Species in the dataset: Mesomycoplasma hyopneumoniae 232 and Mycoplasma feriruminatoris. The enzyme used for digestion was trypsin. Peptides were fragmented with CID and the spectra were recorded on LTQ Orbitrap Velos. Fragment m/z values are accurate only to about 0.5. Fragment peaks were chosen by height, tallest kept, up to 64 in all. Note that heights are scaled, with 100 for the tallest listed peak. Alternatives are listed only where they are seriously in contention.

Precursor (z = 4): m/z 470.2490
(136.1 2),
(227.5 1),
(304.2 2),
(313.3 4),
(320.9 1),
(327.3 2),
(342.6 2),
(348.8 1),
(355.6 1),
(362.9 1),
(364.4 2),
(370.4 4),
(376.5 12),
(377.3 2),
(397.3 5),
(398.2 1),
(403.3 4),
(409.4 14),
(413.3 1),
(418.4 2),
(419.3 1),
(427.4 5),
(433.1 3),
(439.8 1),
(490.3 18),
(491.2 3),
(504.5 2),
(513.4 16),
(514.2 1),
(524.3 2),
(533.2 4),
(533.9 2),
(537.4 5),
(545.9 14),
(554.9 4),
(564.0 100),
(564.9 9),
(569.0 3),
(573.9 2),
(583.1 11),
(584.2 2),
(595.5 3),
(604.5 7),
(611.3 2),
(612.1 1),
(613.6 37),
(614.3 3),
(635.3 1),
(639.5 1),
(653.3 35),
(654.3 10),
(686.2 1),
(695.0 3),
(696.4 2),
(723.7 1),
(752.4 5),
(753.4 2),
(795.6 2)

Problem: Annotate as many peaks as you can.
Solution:
397.3 y3 +HLK
696.4 y6 +LEG
513.4 y9++ +TEV
564.0 y10++ +T
376.5 y10+++
613.6 y11++ +V
409.4 y11+++
695.0 y12++ +Y
433.1 b3 +RFE
490.3 b4 +G
653.3 b5 +Y
327.3 b5++
752.4 b6 +V
427.4 b7++ +T
554.9 y10-H2O++
604.5 y11-H2O++
398.2 y3 isotope
491.2 b4 isotope
654.3 b5 isotope
753.4 b6 isotope

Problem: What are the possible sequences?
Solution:
  RFEGYVTTEVLEGHLK | 0.99

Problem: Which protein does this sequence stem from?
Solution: Thioredoxin (trxA, Q600Q8, Mesomycoplasma hyopneumoniae), residues 89 to 104.